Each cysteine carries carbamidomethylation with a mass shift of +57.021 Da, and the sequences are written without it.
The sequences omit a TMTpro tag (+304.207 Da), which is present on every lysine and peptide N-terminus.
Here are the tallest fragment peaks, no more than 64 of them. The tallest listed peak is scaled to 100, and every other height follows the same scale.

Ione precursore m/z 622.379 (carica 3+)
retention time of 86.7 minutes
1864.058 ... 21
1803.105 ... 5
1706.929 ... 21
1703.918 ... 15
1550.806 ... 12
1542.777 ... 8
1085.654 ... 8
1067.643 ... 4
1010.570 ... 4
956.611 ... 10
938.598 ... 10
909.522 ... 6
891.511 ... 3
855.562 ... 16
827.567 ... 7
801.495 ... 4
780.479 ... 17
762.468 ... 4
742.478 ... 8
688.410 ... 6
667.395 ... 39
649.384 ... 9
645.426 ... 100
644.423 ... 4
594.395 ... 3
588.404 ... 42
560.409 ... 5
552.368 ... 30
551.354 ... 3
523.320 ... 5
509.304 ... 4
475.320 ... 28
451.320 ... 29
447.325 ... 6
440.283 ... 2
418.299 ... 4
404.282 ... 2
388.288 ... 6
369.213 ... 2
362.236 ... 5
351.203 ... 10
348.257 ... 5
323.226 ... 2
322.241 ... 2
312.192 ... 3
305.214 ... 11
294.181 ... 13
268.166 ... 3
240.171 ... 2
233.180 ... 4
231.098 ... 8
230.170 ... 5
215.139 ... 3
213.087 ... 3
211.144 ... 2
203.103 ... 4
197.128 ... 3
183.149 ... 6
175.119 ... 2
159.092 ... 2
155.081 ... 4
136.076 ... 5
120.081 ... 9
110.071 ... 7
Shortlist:
- GLIGPLTELDTK: firm
Precursor neutral mass: 1864.115 Da; Stretches of unproven order: none
Assignments:
| m/z | ion |
|---|---|
| 155.081 | internal-GP |
| 183.149 | internal-PL-CO |
| 197.128 | internal-LT-H2O |
| 203.103 | internal-TE-CO |
| 211.144 | internal-PL |
| 213.087 | internal-TE-H2O |
| 215.139 | internal-LT |
| 231.098 | internal-TE |
| 268.166 | internal-IGP |
| 294.181 | internal-PLT-H2O |
| 305.214 | intact tag |
| 312.192 | internal-PLT |
| 362.236 | b1+ |
| 369.213 | internal-GPLT |
| 447.325 | a2+ |
| 451.320 | y1+ |
| 475.320 | b2+ |
| 552.368 | y2+ |
| 560.409 | a3+ |
| 588.404 | b3+ |
| 645.426 | b4+ |
| 649.384 | y3-H2O+ |
| 667.395 | y3+ |
| 742.478 | b5+ |
| 762.468 | y4-H2O+ |
| 780.479 | y4+ |
| 827.567 | a6+ |
| 855.562 | b6+ |
| 891.511 | y5-H2O+ |
| 909.522 | y5+ |
| 938.598 | b7-H2O+ |
| 956.611 | b7+ |
| 1010.570 | y6+ |
| 1067.643 | b8-H2O+ |
| 1085.654 | b8+ |

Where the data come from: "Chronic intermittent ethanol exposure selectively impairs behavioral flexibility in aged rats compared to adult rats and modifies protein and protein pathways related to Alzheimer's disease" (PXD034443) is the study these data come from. In terms of species, the sample is from Rattus norvegicus. Conditions of this sample: material: hippocampus; time: aged (70 weeks old at start); tmt mix: ethanol gavage and water gavage rats; fraction: 9. The protein sample was treated with trypsin for digestion. The mass spectrometer used for acquisition was Q Exactive HF.